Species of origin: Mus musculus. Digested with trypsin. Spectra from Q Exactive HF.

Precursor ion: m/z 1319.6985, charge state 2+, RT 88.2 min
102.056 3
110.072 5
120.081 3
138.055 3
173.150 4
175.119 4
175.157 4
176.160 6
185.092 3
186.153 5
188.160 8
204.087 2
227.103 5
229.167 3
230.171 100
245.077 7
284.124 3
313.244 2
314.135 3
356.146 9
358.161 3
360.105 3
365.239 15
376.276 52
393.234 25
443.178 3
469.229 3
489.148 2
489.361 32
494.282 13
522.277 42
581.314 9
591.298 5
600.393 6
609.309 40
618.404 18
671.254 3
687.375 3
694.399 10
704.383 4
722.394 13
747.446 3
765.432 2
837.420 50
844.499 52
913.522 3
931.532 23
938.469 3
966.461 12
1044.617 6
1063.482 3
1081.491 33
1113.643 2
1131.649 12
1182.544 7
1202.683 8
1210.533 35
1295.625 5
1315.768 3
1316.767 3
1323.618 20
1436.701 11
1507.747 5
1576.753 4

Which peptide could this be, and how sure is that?
(tmt)-YESIDEDELLASLSPEELK(tmt) (high)

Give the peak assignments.
230.171: whole tag | 376.276: y1 | 844.499: y5 | 837.420: b5 | 522.277: b2 | 609.309: b3 | 1210.533: b8 | 1081.491: b7 | 489.361: y2 | 393.234: b1 | 931.532: y6 | 1323.618: b9 | 618.404: y3 | 365.239: a1 | 494.282: a2 | 722.394: b4 | 1131.649: y8 | 966.461: b6 | 1436.701: b10 | 694.399: a4 | 581.314: a3 | 356.146: PEE internal | 1202.683: y9 | 245.077: DE internal | 1182.544: a8 | 1044.617: y7 | 600.393: y3-H2O | 591.298: b3-H2O | 227.103: PE internal | 1295.625: a9 | 1507.747: b11 | 1576.753: b12-H2O | 704.383: b4-H2O | 1316.767: y10 13C | 360.105: DED internal | 1315.768: y10 | 747.446: y4 | 102.056: imm E | 1063.482: b7-H2O | 913.522: y6-H2O | 469.229: PEEL internal | 314.135: SPE internal | 938.469: a6 | 185.092: SP internal | 358.161: IDE internal | 443.178: SPEE internal | 489.148: DEDE internal | 1113.643: y8-H2O

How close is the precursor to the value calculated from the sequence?
theoretical_mz=1319.6912; error=+5.5 ppm.

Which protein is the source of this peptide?
Leiomodin-2 (Lmod2, Q3UHZ5), residues 13 to 31.

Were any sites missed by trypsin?
Count: 0.